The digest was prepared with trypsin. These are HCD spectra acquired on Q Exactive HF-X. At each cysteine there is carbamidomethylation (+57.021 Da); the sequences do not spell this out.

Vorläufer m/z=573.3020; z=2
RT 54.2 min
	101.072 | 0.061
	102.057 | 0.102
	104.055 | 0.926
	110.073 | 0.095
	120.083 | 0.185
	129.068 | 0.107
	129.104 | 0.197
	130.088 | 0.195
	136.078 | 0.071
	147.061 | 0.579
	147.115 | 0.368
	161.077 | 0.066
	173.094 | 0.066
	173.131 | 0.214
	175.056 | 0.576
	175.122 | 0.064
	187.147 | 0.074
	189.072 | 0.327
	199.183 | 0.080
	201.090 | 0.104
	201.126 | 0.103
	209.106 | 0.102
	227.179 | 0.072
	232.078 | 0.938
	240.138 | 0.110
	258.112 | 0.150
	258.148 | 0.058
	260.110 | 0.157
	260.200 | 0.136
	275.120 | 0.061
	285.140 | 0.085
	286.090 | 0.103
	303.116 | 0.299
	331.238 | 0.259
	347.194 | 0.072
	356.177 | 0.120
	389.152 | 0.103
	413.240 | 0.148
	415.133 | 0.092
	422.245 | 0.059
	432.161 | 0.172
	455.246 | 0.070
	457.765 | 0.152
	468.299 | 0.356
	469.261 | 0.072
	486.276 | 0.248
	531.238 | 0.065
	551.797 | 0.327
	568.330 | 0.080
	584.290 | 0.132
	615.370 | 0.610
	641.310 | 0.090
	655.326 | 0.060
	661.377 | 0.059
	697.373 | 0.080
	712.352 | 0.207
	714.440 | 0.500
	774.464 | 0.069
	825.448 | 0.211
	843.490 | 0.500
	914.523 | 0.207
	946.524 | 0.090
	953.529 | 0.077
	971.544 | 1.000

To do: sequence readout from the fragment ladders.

The 2+ precursor at m/z 573.3020 corresponds to a neutral mass of 1144.589 Da.

y series (read from the C-terminus; start 19.018, water plus a proton):
y1 147.115: +128.097 = K
y2 260.200: +113.085 = L/I
y3 331.238: +71.038 = A
y4 468.299: +137.061 = H
y5 615.370: +147.071 = F
y6 714.440: +99.070 = V
y7 843.490: +129.050 = E
y8 914.523: +71.033 = A
y9 971.544: +57.021 = G
End of the y ladder to MH+: 174.05 = possibly S + S

b ladder, starting at 1.007 for a proton, read from the N-terminus:
b 175.056: +174.049 = possibly S + S
b 232.078: +57.022 = G
b 303.116: +71.038 = A
b 432.161: +129.045 = E

From these steps alone: <gap 174.049>GAEVFHALK. L = Leu or Ile.

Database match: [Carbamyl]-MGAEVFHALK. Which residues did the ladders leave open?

Gap 174.049 -> [Carbamyl]-M (174.046)
The whole peptide comes to 1144.570 Da, against 1144.589 measured.

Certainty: 0.90
Explained peaks:
971.544  y9
232.078  b2
104.055  imm(M)
615.370  y5
147.061  a1
175.056  b1
714.440  y6
843.490  y7
147.115  y1
468.299  y4
303.116  b3
331.238  y3
486.276  y9++
914.523  y8
129.104  y1-H2O
130.088  y1-NH3
120.083  imm(F)
432.161  b4
457.765  y8++
258.112  internal GAE
413.240  y7-H2O++
260.200  y2
356.177  internal FHA
129.068  internal GA
201.090  internal AE
209.106  internal HA
102.057  imm(E)
110.073  imm(H)
285.140  internal FH
953.529  y9-H2O
469.261  internal FHAL
455.246  internal VFHA
173.094  internal AE-CO
275.120  a3
101.072  internal GA-CO
422.245  y7++